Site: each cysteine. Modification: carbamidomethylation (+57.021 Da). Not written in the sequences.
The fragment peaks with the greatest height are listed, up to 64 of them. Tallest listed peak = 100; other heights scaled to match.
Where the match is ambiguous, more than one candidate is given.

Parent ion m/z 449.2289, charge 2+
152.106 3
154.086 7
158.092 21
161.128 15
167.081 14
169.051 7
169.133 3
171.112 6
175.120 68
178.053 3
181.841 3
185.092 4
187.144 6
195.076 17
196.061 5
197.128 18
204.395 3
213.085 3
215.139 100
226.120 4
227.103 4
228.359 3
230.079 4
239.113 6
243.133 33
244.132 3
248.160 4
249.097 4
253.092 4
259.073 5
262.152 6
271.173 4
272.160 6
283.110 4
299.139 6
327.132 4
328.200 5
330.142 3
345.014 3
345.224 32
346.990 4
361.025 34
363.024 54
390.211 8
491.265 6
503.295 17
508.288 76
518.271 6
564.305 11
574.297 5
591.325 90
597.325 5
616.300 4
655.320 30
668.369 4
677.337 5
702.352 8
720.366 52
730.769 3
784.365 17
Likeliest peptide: LEM(+15.99)YGIR [99%]
Calculated mass: 896.4426 Da
Mass error: +0.7 ppm
Explained intensity: 60%
Backbone bonds with an ion: 5 of 6
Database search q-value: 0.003
Observed mass: 896.443 Da
Residues whose order the peaks leave open: G5-I6
Fragment annotation: 175.120 is y1 | 345.224 is y3 | 508.288 is y4 | 655.320 is y5 | 784.365 is y6 | 243.133 is b2 | 158.092 is y1-NH3 | 271.173 is y2-NH3 | 328.200 is y3-NH3 | 491.265 is y4-NH3 | 591.325 is y5-CH4SO | 720.366 is y6-CH4SO | 215.139 is a2 | 171.112 is int GI

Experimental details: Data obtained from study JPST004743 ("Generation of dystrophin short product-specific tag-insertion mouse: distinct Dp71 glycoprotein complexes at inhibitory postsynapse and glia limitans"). The sample material stems from Mus musculus. Proteins were digested with trypsin. Precursors were fragmented using HCD; instrument: Q Exactive.